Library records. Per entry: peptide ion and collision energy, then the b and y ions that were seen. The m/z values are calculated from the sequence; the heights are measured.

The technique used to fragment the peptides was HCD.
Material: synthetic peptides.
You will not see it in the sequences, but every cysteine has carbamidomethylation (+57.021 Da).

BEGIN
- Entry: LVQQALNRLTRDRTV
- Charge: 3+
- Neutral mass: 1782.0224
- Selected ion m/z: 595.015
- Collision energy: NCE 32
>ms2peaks
    (213.160,50) = b2
    (375.235,25) = y3
    (704.905,25) = b12++
    (785.942,100) = y13++
END

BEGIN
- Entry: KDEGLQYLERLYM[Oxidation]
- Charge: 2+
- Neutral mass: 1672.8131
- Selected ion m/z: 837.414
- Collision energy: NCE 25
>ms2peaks
    (166.053,18) = y1
    (244.129,20) = b2
    (329.117,26) = y2
    (373.172,21) = b3
    (430.193,4) = b4
    (442.201,6) = y3
    (543.277,25) = b5
    (598.302,19) = y4
    (616.817,9) = b10++
    (671.336,19) = b6
    (673.359,23) = b11++
    (715.853,2) = y11++
    (727.344,20) = y5
    (754.891,100) = b12++
    (773.366,3) = y12++
    (834.399,15) = b7
    (840.428,29) = y6
    (947.483,10) = b8
    (1003.492,38) = y7
    (1076.526,8) = b9
    (1131.550,27) = y8
    (1232.627,4) = b10
    (1244.634,4) = y9
    (1301.656,13) = y10
    (1345.711,6) = b11
    (1430.698,5) = y11
    (1545.725,3) = y12
END

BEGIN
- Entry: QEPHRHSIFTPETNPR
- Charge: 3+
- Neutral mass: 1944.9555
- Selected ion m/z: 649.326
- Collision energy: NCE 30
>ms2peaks
    (175.119,2) = y1
    (258.108,15) = b2
    (272.172,6) = y2
    (357.182,33) = y6++
    (386.215,2) = y3
    (393.194,3) = b6++
    (407.706,7) = y7++
    (436.710,15) = b7++
    (487.262,16) = y4
    (493.252,12) = b8++
    (566.786,9) = b9++
    (616.305,10) = y5
    (617.310,11) = b10++
    (648.321,2) = b5
    (649.828,15) = y11++
    (713.358,92) = y6
    (727.879,7) = y12++
    (796.408,6) = y13++
    (814.405,24) = y7
    (844.934,100) = y14++
    (872.412,2) = b7
    (909.456,3) = y15++
    (961.474,32) = y8
    (985.496,2) = b8
    (1074.558,5) = y9
    (1132.565,1) = b9
    (1161.590,3) = y10
    (1233.612,1) = b10
    (1298.649,1) = y11
END

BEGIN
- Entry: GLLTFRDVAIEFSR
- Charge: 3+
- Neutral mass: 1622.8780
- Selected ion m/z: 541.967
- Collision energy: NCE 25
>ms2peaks
    (171.113,20) = b2
    (175.119,3) = y1
    (262.151,3) = y2
    (269.635,1) = y4++
    (284.197,8) = b3
    (326.177,9) = y5++
    (361.695,1) = y6++
    (385.245,3) = b4
    (402.224,2) = b7++
    (409.219,20) = y3
    (451.758,2) = b8++
    (487.277,4) = b9++
    (538.262,39) = y4
    (546.793,3) = y9++
    (620.328,25) = y10++
    (651.346,22) = y5
    (670.852,95) = y11++
    (688.414,2) = b6
    (722.383,15) = y6
    (727.394,100) = y12++
    (803.441,9) = b7
    (902.509,5) = b8
    (973.547,15) = b9
    (1086.631,2) = b10
END

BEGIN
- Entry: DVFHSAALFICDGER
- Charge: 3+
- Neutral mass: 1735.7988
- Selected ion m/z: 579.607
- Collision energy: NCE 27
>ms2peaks
    (175.119,3) = y1
    (318.624,15) = y5++
    (361.183,16) = y3
    (364.672,1) = b7++
    (375.166,18) = y6++
    (421.214,3) = b8++
    (448.700,9) = y7++
    (476.210,21) = y4
    (494.748,5) = b9++
    (499.230,1) = b4
    (586.262,3) = b5
    (636.241,100) = y5
    (657.299,6) = b6
    (728.336,37) = b7
    (749.325,47) = y6
    (841.420,60) = b8
    (896.393,15) = y7
    (988.489,49) = b9
    (1101.573,5) = b10
END

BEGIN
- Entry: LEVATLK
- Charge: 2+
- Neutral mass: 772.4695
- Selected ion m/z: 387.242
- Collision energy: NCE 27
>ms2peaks
    (147.113,11) = y1
    (243.134,45) = b2
    (260.197,13) = y2
    (342.202,2) = b3
    (361.245,16) = y3
    (432.282,24) = y4
    (531.350,100) = y5
    (660.393,63) = y6
END

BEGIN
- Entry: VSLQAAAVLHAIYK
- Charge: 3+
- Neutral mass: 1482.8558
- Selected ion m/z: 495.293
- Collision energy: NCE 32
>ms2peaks
    (147.113,37) = y1
    (187.108,60) = b2
    (310.176,62) = y2
    (316.182,12) = y5++
    (422.258,16) = y7++
    (423.260,20) = y3
    (428.250,5) = b4
    (457.777,35) = y8++
    (493.295,48) = y9++
    (494.297,43) = y4
    (499.287,5) = b5
    (528.814,55) = y10++
    (592.843,29) = y11++
    (631.356,79) = y5
    (641.362,6) = b7
    (649.385,9) = y12++
    (692.901,17) = y13++
    (744.440,100) = y6
    (843.509,62) = y7
    (914.546,79) = y8
    (985.583,73) = y9
    (1056.620,99) = y10
    (1184.679,16) = y11
END

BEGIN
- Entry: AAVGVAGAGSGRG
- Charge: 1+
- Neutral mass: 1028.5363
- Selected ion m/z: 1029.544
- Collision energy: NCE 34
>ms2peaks
    (143.081,6) = b2
    (232.140,4) = y2
    (242.150,12) = b3
    (289.162,17) = y3
    (299.171,100) = b4
    (376.194,11) = y4
    (398.240,41) = b5
    (433.215,23) = y5
    (469.277,10) = b6
    (504.252,17) = y6
    (561.274,27) = y7
    (597.336,12) = b8
    (632.311,24) = y8
    (654.357,8) = b9
    (731.379,9) = y9
    (741.389,7) = b10
    (788.401,13) = y10
    (887.469,9) = y11
    (954.512,43) = b12
    (958.506,5) = y12
END

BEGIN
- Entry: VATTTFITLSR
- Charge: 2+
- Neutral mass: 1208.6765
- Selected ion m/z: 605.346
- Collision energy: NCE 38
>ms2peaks
    (171.113,64) = b2
    (175.119,22) = y1
    (262.151,15) = y2
    (272.160,13) = b3
    (295.187,1) = y5++
    (373.208,1) = b4
    (375.235,15) = y3
    (476.283,71) = y4
    (589.367,83) = y5
    (736.435,100) = y6
    (837.483,90) = y7
    (938.531,54) = y8
    (1039.578,60) = y9
    (1110.615,25) = y10
END

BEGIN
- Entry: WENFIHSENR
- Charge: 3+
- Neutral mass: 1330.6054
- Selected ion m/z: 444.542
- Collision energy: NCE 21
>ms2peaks
    (175.119,2) = y1
    (289.162,7) = y2
    (316.129,12) = b2
    (321.651,14) = y5++
    (378.193,8) = y6++
    (414.195,3) = b6++
    (418.204,4) = y3
    (430.172,2) = b3
    (451.728,12) = y7++
    (505.237,27) = y4
    (508.749,76) = y8++
    (573.270,100) = y9++
    (577.241,2) = b4
    (579.254,2) = b9++
    (642.295,26) = y5
    (755.379,5) = y6
    (902.448,2) = y7
END